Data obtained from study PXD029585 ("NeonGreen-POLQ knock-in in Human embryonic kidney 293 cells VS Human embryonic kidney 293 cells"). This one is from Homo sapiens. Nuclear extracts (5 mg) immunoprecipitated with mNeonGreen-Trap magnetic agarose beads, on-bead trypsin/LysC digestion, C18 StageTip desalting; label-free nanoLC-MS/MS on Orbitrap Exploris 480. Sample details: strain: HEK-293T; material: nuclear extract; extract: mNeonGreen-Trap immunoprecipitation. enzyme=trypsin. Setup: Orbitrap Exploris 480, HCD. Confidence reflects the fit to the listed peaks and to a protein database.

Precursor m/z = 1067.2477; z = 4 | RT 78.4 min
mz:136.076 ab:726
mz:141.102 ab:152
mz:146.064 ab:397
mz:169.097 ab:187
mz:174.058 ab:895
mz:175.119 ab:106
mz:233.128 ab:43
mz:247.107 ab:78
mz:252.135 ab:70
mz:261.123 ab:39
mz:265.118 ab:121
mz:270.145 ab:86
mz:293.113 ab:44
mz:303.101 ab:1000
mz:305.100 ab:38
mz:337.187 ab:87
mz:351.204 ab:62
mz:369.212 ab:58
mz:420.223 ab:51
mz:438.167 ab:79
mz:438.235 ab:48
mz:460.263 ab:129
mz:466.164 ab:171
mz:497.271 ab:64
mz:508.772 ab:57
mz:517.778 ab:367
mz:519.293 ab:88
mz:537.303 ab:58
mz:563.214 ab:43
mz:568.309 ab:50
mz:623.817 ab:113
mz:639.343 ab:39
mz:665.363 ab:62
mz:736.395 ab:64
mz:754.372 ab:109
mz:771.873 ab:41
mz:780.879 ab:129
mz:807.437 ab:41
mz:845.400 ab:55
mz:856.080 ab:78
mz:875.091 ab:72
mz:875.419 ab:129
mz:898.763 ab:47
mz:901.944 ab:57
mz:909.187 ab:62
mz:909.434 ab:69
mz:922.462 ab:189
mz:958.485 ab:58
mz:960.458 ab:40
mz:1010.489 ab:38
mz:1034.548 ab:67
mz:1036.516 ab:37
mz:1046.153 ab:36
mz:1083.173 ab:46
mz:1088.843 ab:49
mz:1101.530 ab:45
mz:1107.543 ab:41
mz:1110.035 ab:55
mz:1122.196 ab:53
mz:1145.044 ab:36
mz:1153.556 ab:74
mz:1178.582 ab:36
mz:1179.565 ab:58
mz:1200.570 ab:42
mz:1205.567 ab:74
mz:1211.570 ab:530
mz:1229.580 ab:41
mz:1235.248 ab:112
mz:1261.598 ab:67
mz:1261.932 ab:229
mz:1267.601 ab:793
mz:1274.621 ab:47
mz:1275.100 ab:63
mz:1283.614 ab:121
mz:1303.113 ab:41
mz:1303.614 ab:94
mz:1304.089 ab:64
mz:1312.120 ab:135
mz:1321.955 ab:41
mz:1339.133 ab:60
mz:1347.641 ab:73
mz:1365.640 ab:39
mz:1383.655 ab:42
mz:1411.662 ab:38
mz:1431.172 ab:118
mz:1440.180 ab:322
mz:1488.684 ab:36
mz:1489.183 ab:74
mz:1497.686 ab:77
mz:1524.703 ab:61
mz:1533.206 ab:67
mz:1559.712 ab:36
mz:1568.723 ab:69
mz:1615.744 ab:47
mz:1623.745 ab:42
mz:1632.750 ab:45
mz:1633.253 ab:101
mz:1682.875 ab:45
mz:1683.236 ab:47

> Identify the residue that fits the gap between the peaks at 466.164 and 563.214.
The residue matching the gap of 97.050 is proline (P), residue mass 97.053.

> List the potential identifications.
{"[Acetyl]-MEYPAPATVQAADGGAAGPYSSSELLEGQEPDGVRFDRER": 0.99}

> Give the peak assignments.
136.08 = Imm-Y, 141.10 = PA-CO internal, 146.06 = a1, 169.10 = PA internal, 174.06 = b1, 175.12 = y1, 233.13 = YP-CO internal, 252.14 = PAT-H2O internal, 261.12 = YP internal, 265.12 = EY-CO internal, 270.15 = PAT internal, 293.11 = EY internal, 303.10 = b2, 337.19 = PAPA internal, 369.21 = PATV internal, 438.17 = a3, 438.24 = PAPAT internal, 460.26 = y3, 466.16 = b3, 497.27 = PATVQ internal, 508.77 = y8-H2O++, 517.78 = y8++, 537.30 = PAPATV internal, 563.21 = b4, 568.31 = PATVQA internal, 623.82 = y10++, 771.87 = y13-H2O++, 780.88 = y13++, 845.40 = y14++, 856.08 = y22+++, 875.09 = y23+++, 875.42 = y23+++ isotope, 898.76 = y24+++, 901.94 = y15++, 958.49 = y16++, 960.46 = y27+++, 1034.55 = y8, 1046.15 = y30+++, 1088.84 = y31+++, 1101.53 = y19-NH3++, 1110.04 = y19++, 1145.04 = y20-NH3++, 1153.56 = y20++, 1211.57 = y35+++, 1235.25 = y36+++, 1267.60 = y37+++, 1274.62 = y22-H2O++, 1275.10 = y22-NH3++, 1283.61 = y22++, 1303.11 = y23-H2O++, 1303.61 = y23-NH3++, 1312.12 = y23++, 1321.96 = y38+++, 1339.13 = y24-NH3++, 1347.64 = y24++, 1411.66 = y26++, 1431.17 = y27-H2O++, 1440.18 = y27++, 1488.68 = y28-H2O++, 1489.18 = y28-NH3++, 1497.69 = y28++, 1524.70 = y29-NH3++, 1533.21 = y29++, 1559.71 = y30-H2O++, 1568.72 = y30++, 1623.75 = y31-H2O++, 1632.75 = y31++, 1633.25 = y31++ isotope

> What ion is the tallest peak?
It is b2 at m/z 303.101: the first 2 residues (ME), charge 1+.